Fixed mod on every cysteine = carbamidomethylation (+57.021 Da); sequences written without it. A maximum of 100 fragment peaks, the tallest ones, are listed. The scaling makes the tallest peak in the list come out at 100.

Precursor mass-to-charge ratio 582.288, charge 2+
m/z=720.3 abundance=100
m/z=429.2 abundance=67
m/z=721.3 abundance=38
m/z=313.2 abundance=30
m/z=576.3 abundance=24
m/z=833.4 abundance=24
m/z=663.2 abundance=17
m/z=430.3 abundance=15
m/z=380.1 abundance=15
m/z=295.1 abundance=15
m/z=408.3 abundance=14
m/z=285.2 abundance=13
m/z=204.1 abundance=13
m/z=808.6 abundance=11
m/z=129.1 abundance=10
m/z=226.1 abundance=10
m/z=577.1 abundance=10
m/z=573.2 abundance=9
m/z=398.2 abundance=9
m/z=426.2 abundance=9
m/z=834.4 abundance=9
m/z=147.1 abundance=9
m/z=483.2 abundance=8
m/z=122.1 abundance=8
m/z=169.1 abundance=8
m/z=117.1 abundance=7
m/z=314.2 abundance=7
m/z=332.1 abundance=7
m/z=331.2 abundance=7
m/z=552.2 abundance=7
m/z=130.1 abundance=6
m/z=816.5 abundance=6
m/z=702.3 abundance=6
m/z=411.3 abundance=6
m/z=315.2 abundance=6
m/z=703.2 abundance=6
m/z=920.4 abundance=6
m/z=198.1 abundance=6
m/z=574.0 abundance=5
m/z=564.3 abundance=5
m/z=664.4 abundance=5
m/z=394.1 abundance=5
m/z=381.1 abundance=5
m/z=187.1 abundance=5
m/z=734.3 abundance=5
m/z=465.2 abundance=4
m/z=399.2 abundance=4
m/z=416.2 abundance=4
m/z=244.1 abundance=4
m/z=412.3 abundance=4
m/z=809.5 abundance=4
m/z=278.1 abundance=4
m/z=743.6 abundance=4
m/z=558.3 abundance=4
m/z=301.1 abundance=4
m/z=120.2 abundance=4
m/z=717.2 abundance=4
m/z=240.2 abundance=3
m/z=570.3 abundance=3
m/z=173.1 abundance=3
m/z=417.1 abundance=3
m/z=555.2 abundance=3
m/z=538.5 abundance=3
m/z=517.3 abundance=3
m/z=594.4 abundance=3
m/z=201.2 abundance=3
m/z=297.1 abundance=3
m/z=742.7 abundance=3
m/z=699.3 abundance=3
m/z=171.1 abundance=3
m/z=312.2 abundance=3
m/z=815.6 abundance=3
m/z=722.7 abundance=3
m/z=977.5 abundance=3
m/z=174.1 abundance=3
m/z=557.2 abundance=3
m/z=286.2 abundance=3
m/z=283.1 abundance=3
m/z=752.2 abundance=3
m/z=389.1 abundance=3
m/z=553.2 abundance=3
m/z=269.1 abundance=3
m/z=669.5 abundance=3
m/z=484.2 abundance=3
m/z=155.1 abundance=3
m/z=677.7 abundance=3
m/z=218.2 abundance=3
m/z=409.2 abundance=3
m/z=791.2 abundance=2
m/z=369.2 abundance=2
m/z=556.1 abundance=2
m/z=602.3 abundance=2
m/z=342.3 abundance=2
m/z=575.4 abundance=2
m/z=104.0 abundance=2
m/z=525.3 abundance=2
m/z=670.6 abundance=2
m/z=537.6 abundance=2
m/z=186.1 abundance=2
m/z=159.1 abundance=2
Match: EGGSLGSFPQGK
Assignment confidence: very high
Chemical formula: C50H78N14O18
Bonds covered: 10 of 11
From protein: SPARC-related modular calcium-binding protein 1 (Smoc1, Q8BLY1)
Taxon: Mus musculus
Marked peaks:
720.3 y7
429.2 y4
721.3 y7 iso1
313.2 b4-18
576.3 y5
833.4 y8
663.2 y6
430.3 y4 iso1
408.3 y8-18^2
204.1 y2
129.1 y1-18
226.1 b3-18
577.1 y5 iso1
573.2 prec-18^2
426.2 b5-18
834.4 y8 iso1
147.1 y1
483.2 b6-18
169.1 b2-18
332.1 y3
331.2 b4
702.3 y7-18
411.3 y4-18
920.4 y9
664.4 y6 iso1
416.2 a5
244.1 b3
558.3 y5-18
570.3 b7-18
977.5 y10
484.2 b6-18 iso1
186.1 y2-18
159.1 a2

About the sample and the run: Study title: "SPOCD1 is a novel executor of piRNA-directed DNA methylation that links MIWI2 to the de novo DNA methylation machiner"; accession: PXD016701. The material is from Mus musculus. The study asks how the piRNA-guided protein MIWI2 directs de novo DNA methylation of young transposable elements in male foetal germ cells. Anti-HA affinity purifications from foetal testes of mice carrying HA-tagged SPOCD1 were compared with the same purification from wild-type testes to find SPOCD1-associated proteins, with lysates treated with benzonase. Sample details: material: foetal testis; time: embryonic day 16.5; genotype: wild type; treatment: benzonase; extract: anti-HA immunoprecipitation. The digesting enzyme was trypsin. The mass spectrometer used was Orbitrap Fusion Lumos, with HCD as the fragmentation method. Fragments were measured at unit resolution, so match them within 0.5 m/z.